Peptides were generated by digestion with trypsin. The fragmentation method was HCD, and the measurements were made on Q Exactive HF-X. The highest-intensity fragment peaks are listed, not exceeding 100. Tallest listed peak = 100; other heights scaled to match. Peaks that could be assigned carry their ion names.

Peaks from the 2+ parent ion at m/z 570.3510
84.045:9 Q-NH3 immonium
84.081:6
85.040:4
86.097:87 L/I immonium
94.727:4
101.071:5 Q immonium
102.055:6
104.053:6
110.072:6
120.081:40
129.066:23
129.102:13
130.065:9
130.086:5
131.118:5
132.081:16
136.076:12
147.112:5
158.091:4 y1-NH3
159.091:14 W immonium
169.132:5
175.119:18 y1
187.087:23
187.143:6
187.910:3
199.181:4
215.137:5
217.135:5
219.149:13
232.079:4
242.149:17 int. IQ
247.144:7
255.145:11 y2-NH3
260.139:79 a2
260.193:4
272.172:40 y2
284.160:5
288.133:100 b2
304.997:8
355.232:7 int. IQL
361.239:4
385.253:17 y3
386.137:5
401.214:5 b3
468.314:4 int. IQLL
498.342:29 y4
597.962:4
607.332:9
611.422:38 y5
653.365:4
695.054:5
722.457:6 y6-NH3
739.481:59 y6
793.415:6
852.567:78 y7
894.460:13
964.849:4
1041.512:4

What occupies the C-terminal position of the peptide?
That is arginine (R).

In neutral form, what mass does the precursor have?
In daltons, 1138.687, from (m/z − 1.00728) × 2.

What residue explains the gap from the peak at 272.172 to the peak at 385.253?
A difference of 113.081 is observed; it matches leucine or isoleucine (L/I), residue mass 113.084.

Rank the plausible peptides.
TWIQLLIPR
Chance of being right: 99%
Could also be: -

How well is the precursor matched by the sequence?
A theoretical m/z of 570.3504 puts the error at +1.0 ppm.

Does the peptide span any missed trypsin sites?
None were missed.